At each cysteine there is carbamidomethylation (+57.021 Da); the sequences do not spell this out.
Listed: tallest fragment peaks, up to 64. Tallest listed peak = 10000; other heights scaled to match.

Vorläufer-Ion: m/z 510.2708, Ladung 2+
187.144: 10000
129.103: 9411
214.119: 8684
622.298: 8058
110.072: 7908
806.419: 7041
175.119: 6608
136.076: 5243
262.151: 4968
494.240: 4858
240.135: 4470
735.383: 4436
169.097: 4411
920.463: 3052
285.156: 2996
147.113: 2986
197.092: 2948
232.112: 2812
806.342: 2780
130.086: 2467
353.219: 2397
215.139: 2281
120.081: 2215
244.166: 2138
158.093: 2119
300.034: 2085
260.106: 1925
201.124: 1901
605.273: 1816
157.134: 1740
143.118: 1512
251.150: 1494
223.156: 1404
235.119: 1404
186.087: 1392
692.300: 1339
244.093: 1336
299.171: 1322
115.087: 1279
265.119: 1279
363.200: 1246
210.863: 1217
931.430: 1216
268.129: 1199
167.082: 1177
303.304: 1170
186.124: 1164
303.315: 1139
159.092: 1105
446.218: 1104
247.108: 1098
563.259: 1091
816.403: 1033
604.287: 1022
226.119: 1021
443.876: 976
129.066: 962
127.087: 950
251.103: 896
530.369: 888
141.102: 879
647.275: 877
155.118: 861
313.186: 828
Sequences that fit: {"VNALQMSTR": "99%"}
Chemical formula: C41H74N14O14S
Monoisotopic mass: 1018.5230 Da
Precursor error: +4.0 ppm
Explained intensity: 36%
Bonds covered: 7 of 8
Protein's organism: Mus musculus
Neutral mass: 1018.527 Da
Fragment matches: 175.119 y1; 363.200 y3; 494.240 y4; 622.298 y5; 735.383 y6; 806.419 y7; 920.463 y8; 214.119 b2; 285.156 b3; 158.093 y1-17; 604.287 y5-18; 605.273 y5-17; 197.092 b2-17; 268.129 b3-17; 186.124 a2; 299.171 internal NAL; 313.186 internal ALQ

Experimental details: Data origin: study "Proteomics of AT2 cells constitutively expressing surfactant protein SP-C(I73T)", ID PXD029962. The sample under study is from Mus musculus. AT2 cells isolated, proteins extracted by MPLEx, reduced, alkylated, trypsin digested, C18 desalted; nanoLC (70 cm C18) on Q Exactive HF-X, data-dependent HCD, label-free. Experimental condition: strain: C57BL/6J; material: isolated lung alveolar type 2 cells; genotype: wild type (WT/CreERT). Protease: trypsin. Precursors were fragmented using HCD.